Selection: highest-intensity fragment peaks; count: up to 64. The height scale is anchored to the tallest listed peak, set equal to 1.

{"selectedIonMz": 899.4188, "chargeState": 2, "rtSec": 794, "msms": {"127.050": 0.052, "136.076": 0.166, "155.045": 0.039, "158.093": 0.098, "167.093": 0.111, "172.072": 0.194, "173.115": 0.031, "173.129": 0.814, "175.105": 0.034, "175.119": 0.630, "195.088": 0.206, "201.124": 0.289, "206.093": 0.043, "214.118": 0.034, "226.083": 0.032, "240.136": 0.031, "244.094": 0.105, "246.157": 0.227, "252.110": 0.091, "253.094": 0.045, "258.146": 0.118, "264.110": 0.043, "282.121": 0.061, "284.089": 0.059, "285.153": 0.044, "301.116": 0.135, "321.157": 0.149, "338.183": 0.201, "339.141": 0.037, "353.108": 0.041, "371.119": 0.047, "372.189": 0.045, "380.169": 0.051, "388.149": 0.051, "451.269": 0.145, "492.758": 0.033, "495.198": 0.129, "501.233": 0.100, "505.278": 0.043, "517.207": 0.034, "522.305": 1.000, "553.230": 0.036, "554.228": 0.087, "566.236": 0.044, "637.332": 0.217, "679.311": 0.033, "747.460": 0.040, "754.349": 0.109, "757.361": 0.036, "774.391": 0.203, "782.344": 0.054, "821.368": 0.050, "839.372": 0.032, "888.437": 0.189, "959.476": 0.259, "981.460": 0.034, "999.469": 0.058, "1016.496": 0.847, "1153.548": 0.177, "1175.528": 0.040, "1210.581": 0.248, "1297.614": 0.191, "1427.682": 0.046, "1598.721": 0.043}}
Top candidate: SLGNESGHGANHDALYR
Conf.: 0.99
Close rivals: -
PTMs: none
Formula: C74H112N26O27
Calculated mass: 1796.8190 Da
Intensity explained: 85%
Cleavages seen: 15 of 16
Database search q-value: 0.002
Neutral mass: 1796.823 Da
Annotation: {"136.08": "imm Y", "158.09": "y1-NH3", "167.09": "internal-GH-CO", "172.07": "internal-GN", "173.13": "a2", "175.12": "y1", "195.09": "internal-GH", "201.12": "b2", "226.08": "internal-NE-H2O", "240.14": "b3-H2O", "244.09": "internal-NE", "252.11": "internal-NH", "253.09": "internal-HD", "258.15": "b3", "264.11": "internal-SGH-H2O", "282.12": "internal-SGH", "301.12": "internal-GNE", "321.16": "y2-NH3", "338.18": "y2", "339.14": "internal-SGHG", "372.19": "b4", "380.17": "internal-HGAN", "388.15": "internal-GNES", "451.27": "y3", "501.23": "b5", "505.28": "y4-NH3", "522.31": "y4", "637.33": "y5", "754.35": "a8", "757.36": "y6-NH3", "774.39": "y6", "782.34": "b8", "839.37": "b9", "888.44": "y7", "959.48": "y8", "999.47": "y9-NH3", "1016.50": "y9", "1153.55": "y10", "1210.58": "y11", "1297.61": "y12"}

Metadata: Protein digestion was performed with trypsin. For these spectra the fragmentation method was HCD.